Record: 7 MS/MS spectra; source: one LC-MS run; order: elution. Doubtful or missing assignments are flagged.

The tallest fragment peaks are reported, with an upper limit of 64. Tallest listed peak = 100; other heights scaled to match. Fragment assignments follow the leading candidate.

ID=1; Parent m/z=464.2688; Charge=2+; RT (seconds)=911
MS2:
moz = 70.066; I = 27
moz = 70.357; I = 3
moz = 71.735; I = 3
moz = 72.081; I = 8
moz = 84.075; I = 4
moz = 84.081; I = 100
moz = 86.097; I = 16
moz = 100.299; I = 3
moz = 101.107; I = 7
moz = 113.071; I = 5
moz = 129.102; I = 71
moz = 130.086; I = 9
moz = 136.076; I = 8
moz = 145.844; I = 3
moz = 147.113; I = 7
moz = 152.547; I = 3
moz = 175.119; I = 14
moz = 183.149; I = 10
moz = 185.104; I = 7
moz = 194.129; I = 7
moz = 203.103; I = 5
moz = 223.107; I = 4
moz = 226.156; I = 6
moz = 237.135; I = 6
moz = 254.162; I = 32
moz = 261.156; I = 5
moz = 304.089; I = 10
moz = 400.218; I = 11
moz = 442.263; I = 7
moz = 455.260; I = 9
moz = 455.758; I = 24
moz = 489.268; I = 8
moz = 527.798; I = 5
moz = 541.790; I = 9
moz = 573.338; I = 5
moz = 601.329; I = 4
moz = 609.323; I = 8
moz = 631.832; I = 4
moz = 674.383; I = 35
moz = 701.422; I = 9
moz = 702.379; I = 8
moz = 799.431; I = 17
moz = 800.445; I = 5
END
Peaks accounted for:
70.066  imm(P)
72.081  imm(V)
84.081  imm(K-17)
86.097  imm(L/I)
101.107  a1
175.119  y1
226.156  b2
400.218  y7^2+
455.260  precursor-18^2+
455.758  precursor-17^2+
573.338  y5
702.379  y6
799.431  y7
Ranking: {"KPEEVGIR": "likely, 75%"}

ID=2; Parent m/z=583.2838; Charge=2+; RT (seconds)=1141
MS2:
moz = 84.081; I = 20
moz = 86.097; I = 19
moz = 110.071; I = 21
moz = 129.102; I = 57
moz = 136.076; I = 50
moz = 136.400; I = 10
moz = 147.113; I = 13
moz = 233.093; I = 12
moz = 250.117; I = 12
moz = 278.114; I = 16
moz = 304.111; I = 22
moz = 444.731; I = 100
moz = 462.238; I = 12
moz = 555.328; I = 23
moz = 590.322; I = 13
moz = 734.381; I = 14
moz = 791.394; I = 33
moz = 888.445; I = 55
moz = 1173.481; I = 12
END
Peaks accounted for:
136.076  imm(Y)
250.117  a2
278.114  b2
444.731  y9^2+
590.322  y5
734.381  y7
791.394  y8
888.445  y9
Ranking: {"YNPGGSVNTTR": "very likely, 90%"}
Bonds covered: 4 of 10; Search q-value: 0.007

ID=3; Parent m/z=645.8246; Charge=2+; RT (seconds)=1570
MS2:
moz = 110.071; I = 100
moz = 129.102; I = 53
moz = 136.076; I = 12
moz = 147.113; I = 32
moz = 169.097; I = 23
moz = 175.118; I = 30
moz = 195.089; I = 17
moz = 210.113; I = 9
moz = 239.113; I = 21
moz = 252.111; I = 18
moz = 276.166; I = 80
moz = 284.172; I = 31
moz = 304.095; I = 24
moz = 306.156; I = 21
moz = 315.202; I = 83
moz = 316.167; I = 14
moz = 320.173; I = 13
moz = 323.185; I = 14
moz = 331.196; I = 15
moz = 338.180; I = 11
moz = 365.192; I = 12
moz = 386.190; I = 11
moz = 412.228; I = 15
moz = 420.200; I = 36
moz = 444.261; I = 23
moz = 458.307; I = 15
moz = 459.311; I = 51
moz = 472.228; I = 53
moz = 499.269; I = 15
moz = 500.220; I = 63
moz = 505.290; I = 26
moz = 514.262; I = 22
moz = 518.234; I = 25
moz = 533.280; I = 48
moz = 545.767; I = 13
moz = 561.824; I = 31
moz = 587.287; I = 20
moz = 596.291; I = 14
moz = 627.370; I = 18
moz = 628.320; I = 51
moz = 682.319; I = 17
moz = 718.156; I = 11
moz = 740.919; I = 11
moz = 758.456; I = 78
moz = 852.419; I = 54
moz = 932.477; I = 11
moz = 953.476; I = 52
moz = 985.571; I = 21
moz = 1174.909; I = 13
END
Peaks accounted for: none made
Ranking: none found

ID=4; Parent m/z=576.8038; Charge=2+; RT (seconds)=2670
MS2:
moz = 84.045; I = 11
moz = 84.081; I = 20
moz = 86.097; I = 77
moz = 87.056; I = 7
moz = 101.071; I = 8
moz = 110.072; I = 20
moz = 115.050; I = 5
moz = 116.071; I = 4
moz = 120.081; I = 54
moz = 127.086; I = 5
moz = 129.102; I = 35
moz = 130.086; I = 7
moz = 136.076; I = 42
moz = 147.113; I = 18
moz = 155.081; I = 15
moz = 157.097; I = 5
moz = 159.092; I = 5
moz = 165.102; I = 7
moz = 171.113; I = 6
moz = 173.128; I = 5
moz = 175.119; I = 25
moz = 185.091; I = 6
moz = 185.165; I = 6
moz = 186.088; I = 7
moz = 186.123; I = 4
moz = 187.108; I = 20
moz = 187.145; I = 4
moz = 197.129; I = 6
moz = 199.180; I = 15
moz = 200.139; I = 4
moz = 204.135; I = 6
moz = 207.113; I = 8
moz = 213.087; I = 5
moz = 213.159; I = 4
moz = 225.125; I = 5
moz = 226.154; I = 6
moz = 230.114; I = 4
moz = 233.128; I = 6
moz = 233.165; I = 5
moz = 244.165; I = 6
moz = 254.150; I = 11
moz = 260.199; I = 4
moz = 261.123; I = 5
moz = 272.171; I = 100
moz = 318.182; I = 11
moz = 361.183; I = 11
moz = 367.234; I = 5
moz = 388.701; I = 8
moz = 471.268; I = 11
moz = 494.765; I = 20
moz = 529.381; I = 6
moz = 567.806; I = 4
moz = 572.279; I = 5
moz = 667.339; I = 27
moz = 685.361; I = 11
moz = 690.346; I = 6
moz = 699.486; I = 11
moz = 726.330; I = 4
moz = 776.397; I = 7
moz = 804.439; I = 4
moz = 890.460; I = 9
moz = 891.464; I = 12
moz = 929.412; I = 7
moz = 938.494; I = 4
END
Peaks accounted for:
86.097  imm(L/I)
87.056  imm(N)
175.119  y1
187.108  a2
254.150  VPG internal
272.171  y2
367.234  PGVL internal
572.279  y5
685.361  y6
938.494  y9
Ranking: {"DVPGVLNADPR": "likely, 65%"}

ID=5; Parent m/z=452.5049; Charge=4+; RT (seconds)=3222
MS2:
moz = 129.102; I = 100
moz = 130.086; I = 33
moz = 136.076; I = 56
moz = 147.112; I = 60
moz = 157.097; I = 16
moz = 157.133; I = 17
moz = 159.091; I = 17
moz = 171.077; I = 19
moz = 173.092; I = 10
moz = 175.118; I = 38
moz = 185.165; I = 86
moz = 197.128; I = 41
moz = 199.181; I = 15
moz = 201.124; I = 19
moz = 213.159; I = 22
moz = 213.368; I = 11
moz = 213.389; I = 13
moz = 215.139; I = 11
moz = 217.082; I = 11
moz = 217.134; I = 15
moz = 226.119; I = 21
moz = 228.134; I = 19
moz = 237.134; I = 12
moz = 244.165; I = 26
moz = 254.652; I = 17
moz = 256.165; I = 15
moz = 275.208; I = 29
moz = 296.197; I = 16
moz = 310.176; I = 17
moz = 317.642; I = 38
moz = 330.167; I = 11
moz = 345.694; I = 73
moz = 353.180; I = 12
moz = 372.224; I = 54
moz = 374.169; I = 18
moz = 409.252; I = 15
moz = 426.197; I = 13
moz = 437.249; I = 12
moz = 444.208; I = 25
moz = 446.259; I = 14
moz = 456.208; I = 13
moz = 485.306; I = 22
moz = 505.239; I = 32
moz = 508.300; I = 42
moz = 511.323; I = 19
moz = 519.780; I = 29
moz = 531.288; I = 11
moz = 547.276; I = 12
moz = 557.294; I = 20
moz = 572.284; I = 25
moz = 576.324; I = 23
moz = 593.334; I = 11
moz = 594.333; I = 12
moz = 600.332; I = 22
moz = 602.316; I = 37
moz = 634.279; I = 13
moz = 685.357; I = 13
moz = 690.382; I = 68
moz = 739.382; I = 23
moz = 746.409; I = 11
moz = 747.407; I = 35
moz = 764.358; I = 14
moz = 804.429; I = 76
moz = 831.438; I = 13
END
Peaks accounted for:
129.102  y1-18
130.086  y1-17
147.112  y1
228.134  b2
275.208  y2
330.167  SEI internal
372.224  y3-18
426.197  b4-18
437.249  SLVH internal
444.208  b4
456.208  PDDK internal
519.780  y9^2+
557.294  b5
576.324  y10^2+
602.316  y5
739.382  y6
Ranking: {"LNSEIVLSLVHPDDKK": "near certain, 99%"}
Bonds covered: 9 of 15; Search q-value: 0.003

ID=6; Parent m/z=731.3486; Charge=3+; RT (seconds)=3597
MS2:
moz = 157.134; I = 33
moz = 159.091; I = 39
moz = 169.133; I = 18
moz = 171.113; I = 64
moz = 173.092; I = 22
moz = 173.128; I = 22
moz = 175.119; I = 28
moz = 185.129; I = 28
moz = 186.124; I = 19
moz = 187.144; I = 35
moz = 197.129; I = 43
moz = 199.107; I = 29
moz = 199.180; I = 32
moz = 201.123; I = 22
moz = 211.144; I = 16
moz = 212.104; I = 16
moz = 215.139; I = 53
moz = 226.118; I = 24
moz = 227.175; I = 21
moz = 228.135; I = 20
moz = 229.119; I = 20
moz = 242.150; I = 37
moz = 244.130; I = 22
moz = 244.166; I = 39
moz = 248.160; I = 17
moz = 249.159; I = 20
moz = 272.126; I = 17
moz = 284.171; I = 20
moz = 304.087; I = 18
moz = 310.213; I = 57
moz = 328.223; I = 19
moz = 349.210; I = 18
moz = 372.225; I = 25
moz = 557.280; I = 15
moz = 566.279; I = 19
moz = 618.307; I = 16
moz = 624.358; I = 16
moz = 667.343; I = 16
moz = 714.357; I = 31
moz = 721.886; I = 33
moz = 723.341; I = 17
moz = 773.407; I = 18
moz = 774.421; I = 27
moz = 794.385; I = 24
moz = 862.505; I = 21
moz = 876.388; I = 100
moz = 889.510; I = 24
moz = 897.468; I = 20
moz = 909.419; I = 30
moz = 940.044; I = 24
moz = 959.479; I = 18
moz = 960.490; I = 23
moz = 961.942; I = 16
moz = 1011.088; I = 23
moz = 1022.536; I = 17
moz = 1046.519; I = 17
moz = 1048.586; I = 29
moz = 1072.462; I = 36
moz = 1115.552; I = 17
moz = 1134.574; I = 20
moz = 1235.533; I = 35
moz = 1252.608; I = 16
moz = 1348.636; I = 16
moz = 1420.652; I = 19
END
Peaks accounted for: none made
Ranking: unassigned

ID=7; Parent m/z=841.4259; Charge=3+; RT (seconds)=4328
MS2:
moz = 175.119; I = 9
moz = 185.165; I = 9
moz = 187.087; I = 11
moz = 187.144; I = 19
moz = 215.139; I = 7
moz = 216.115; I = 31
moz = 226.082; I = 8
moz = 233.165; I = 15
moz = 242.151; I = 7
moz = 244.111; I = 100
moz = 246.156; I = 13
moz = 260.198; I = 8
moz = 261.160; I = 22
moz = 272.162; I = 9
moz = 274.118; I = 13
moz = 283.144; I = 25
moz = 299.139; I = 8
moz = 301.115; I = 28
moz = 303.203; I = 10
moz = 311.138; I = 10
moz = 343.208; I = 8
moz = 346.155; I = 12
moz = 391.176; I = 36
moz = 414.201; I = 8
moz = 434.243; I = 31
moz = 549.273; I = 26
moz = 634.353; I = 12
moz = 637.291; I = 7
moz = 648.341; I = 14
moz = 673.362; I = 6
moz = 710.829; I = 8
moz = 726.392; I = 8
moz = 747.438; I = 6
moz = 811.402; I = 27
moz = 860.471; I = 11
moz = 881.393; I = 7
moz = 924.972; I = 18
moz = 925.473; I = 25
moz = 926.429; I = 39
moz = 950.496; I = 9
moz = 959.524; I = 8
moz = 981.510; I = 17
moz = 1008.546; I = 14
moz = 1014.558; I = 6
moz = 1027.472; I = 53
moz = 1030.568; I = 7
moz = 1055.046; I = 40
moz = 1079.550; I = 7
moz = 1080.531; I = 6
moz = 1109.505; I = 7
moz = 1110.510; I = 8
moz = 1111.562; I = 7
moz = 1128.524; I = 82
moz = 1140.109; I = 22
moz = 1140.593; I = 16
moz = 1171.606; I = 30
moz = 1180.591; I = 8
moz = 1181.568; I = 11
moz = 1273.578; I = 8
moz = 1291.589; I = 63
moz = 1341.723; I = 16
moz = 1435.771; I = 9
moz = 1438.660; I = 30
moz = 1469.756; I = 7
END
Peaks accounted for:
187.144  y3^2+
226.082  b2-18
260.198  y2
301.115  b3
414.201  b4
924.972  y16^2+
925.473  y16^2+ isotope
981.510  y17^2+
1055.046  y18^2+
1140.109  y20^2+
Ranking: {"NEGIFLSEEPFRLNDETTGLLK": "likely, 80%"}

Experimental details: Taxon: Maribacter sp. MAR_2009_72. Experimental condition: strain: MAR_2009_72 (DSM 29384); material: cells; medium: HaHa_100V with 0.3 g/L casamino acids; treatment: galactose; dose: 2 g/L; time: harvest at OD600 0.25. Digestion of the proteins employed trypsin. Note that the data were acquired on Q Exactive HF with HCD fragmentation.